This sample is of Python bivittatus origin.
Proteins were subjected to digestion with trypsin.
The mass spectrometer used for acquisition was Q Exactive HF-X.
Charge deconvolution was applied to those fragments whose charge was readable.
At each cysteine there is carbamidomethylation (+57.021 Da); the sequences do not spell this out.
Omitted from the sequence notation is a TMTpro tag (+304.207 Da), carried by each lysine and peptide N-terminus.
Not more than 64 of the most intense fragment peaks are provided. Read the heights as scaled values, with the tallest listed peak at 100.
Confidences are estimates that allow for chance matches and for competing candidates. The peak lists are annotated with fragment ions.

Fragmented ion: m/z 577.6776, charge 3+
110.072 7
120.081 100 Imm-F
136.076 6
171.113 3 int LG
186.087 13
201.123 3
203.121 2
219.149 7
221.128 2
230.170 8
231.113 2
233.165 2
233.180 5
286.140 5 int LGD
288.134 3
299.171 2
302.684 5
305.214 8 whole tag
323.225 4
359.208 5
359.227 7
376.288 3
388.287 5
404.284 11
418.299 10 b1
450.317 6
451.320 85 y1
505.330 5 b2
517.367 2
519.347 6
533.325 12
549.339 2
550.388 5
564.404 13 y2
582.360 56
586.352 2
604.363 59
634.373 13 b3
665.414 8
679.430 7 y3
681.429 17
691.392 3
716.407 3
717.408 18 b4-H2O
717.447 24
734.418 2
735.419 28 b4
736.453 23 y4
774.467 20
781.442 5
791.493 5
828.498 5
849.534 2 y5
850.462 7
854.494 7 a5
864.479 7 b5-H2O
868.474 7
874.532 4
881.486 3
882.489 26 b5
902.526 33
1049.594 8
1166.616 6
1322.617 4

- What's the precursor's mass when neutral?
  Multiplying (m/z − 1.00728) by 3 gives a neutral mass of 1730.011 Da.

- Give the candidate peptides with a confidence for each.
  LSETFLGDIK
Confidence: 99%
Next best: none close

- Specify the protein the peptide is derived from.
  Complement component C9 (C9, A0A9F2R919), residues 277 to 286.

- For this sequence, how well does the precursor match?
  The calculated value is m/z 577.6777, and the resulting error is -0.1 ppm.

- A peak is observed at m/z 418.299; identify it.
  The ion observed at m/z 418.299 is b1. It represents the first residue (L), charge 1+.